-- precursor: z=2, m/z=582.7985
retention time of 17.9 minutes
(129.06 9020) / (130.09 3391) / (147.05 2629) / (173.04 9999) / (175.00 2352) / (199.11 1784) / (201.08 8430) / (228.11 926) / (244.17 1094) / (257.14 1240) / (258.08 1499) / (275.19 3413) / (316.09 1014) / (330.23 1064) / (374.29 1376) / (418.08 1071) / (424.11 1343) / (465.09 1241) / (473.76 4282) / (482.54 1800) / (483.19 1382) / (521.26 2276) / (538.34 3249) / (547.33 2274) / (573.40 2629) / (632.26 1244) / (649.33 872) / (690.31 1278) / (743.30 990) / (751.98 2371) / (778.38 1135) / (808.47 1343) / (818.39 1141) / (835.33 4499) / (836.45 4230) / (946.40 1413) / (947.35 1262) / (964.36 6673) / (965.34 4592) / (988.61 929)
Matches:
1. AEEGEQFVKK 99%
Modified residues: none
Calculated monoisotopic mass: 1163.5823 Da
Error: +0.2 ppm
Matched intensity: 64%
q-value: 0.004
Protein: Sterol carrier protein 2-like (LOC108715604, A0A8J1KJD2)
Location: 38-47
Species: Xenopus laevis
Observed mass: 1163.582 Da
Order taken from the database: none
Marked peaks: 129.06 y1-H2O, 147.05 y1, 173.04 a2, 201.08 b2, 257.14 y2-H2O, 258.08 y2-NH3, 275.19 y2, 374.29 y3, 483.19 y8(2+), 521.26 y4, 538.34 y9-H2O(2+), 547.33 y9(2+), 649.33 y5, 778.38 y6, 818.39 y7-NH3, 835.33 y7, 946.40 y8-H2O, 964.36 y8, 965.34 y8 iso1

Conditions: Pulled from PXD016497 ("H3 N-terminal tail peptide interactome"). The sample analysed here came from Xenopus laevis. Sample conditions: material: egg extract; extract: biotinylated H3.3 N-terminal tail peptide pull-down, streptavidin beads. Proteins were cut into peptides with trypsin. Instrument: Orbitrap Fusion (fragmentation by HCD). Expect fragment mass errors of up to 0.5 m/z.